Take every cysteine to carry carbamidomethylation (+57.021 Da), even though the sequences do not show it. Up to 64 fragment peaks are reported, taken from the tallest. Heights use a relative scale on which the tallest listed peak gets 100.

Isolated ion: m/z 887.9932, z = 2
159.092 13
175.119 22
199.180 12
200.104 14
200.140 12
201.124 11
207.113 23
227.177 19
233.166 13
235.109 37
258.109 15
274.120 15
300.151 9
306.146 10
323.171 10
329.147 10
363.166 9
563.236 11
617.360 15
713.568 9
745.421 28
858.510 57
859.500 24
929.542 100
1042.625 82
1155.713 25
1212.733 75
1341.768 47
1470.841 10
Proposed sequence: YAAQEGLLALQSELLR
How sure: secure, 99%
Modifications: none | Formula: C79H131N21O25 | Mass error: +5.3 ppm | Bond coverage: 11 of 15 | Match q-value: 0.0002 | Specificity: one end was not made by the enzyme | Order not fixed by the main ion series: Y1-A2, S12-L15
Identified fragments:
159.092 13 ?
175.119 22 y1
199.180 12 int LL-CO
200.104 14 int AQ
200.140 12 ?
201.124 11 ?
207.113 23 a2
227.177 19 int LL
233.166 13 ?
235.109 37 b2
258.109 15 int QE
274.120 15 ?
300.151 9 ?
306.146 10 b3
323.171 10 ?
329.147 10 int AQE
363.166 9 ?
563.236 11 ?
617.360 15 y5
713.568 9 ?
745.421 28 y6
858.510 57 y7
859.500 24 ?
929.542 100 y8
1042.625 82 y9
1155.713 25 y10
1212.733 75 y11
1341.768 47 y12
1470.841 10 ?

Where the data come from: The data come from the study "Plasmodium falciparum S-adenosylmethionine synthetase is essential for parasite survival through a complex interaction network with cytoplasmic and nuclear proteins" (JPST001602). Digest: trypsin. Fragment ions were generated by HCD.